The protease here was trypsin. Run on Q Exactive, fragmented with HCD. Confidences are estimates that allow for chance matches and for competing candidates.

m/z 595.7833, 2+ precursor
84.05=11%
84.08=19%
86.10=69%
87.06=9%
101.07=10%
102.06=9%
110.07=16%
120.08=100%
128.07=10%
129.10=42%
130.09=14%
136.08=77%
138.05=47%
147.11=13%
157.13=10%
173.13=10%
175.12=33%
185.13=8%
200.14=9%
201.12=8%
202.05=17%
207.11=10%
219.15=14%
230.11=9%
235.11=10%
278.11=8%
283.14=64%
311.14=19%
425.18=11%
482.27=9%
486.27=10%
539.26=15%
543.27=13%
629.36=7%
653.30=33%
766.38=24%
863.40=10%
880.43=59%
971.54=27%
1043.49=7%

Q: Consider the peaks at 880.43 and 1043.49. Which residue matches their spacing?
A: The difference is 163.06, which corresponds to tyrosine (Y), residue mass 163.06.

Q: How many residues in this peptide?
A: It contains 9 residues.

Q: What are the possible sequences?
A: FYNLNSNYR [almost certain]

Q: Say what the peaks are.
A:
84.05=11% ?
84.08=19% ?
86.10=69% imm. L/I
87.06=9% imm. N
101.07=10% ?
102.06=9% ?
110.07=16% ?
120.08=100% imm. F
128.07=10% ?
129.10=42% ?
130.09=14% ?
136.08=77% imm. Y
138.05=47% ?
147.11=13% ?
157.13=10% ?
173.13=10% ?
175.12=33% y1
185.13=8% ?
200.14=9% ?
201.12=8% ?
202.05=17% ?
207.11=10% ?
219.15=14% ?
230.11=9% ?
235.11=10% ?
278.11=8% int(YN)
283.14=64% a2
311.14=19% b2
425.18=11% b3
482.27=9% ?
486.27=10% ?
539.26=15% y4
543.27=13% ?
629.36=7% ?
653.30=33% y5
766.38=24% y6
863.40=10% y7-NH3
880.43=59% y7
971.54=27% ?
1043.49=7% y8

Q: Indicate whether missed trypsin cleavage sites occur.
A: None present.

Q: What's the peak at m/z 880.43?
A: The ion observed at m/z 880.43 is y7. It represents the last 7 residues (NLNSNYR), charge 1+.

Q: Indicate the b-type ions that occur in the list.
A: b2 and b3.

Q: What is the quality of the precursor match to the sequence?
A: theoretical_mz=595.7831; error=+0.4 ppm.